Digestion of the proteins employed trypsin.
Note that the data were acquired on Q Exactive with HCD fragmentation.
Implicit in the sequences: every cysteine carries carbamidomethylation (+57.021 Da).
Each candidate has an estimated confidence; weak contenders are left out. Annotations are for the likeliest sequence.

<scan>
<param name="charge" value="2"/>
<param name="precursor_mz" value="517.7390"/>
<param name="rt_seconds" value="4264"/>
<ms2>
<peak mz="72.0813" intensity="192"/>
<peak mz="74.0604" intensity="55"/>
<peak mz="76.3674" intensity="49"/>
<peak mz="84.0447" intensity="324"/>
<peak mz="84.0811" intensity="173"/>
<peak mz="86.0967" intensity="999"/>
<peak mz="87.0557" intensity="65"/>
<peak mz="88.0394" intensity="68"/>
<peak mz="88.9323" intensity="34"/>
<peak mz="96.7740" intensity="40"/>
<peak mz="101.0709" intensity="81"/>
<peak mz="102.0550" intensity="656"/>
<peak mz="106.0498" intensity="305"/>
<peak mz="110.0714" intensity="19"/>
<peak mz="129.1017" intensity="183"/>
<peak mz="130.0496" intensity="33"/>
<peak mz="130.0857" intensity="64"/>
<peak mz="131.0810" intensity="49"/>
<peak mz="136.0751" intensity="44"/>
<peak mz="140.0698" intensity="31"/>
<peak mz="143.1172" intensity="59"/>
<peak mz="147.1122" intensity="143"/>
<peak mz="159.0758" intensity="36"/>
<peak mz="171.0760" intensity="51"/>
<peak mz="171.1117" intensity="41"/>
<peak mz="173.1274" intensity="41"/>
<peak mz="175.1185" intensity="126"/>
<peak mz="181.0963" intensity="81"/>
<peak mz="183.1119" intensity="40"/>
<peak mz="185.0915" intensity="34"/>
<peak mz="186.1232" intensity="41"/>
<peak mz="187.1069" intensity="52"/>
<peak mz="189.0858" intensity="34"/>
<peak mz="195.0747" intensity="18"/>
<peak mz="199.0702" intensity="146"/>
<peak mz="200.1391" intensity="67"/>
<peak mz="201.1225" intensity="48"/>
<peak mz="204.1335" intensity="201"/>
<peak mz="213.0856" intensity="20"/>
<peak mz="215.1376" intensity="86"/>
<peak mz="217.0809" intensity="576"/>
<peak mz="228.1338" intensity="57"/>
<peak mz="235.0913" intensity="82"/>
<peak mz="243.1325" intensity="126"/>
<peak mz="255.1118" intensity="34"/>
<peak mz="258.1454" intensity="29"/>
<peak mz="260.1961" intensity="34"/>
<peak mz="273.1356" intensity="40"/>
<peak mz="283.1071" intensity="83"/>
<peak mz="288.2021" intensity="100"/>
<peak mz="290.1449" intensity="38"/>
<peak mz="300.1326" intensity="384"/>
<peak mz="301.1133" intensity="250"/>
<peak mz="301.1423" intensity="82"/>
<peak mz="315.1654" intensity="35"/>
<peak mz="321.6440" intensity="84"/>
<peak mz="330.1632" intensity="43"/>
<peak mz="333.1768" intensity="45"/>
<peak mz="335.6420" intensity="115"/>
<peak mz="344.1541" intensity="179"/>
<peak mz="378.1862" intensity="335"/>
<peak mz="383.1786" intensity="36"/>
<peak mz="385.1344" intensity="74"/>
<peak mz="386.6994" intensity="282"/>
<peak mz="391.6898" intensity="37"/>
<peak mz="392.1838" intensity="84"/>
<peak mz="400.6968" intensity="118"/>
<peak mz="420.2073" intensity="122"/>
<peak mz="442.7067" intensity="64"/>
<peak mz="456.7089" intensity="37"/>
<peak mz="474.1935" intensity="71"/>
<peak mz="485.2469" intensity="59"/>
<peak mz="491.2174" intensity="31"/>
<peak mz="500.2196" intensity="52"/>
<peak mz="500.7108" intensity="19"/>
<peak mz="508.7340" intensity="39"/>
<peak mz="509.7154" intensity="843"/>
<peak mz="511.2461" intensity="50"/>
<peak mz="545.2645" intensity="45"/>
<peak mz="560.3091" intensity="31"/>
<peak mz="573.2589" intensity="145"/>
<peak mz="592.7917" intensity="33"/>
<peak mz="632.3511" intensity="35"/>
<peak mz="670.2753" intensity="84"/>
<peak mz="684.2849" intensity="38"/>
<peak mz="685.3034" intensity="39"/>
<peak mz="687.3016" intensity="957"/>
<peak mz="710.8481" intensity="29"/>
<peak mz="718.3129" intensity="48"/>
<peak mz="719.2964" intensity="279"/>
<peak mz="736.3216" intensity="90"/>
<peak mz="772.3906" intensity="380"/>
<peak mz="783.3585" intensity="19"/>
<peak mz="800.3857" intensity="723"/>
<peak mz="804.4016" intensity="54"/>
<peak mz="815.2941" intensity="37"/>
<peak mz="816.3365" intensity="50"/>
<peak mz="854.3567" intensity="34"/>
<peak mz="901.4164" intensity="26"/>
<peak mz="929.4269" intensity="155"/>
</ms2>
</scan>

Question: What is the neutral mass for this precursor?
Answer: It is 1033.463 Da, since (m/z − 1.00728) × 2 gives that value.

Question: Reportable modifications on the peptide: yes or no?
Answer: Negative.

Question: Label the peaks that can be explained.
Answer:
86.0967  Imm-L/I
687.3016  b6
800.3857  b7
102.0550  Imm-E
217.0809  y2-18
772.3906  a7
84.0447  Imm-E-18
106.0498  y1
72.0813  Imm-V
344.1541  b6^2+
929.4269  b8
573.2589  b5
400.6968  b7^2+
335.6420  b6-17^2+
670.2753  b6-17
392.1838  b7-17^2+
235.0913  y2
474.1935  b4
88.0394  y1-18
87.0557  Imm-N
485.2469  internal RDVN
545.2645  a5
330.1632  y3-18
508.7340  parent-18^2+
456.7089  b8-17^2+
391.6898  b7-18^2+
783.3585  b7-17

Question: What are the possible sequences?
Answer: {"SDRDVNLES": "98%"}

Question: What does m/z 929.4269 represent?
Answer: m/z 929.4269: b8, the first 8 residues (SDRDVNLE), charge 1+.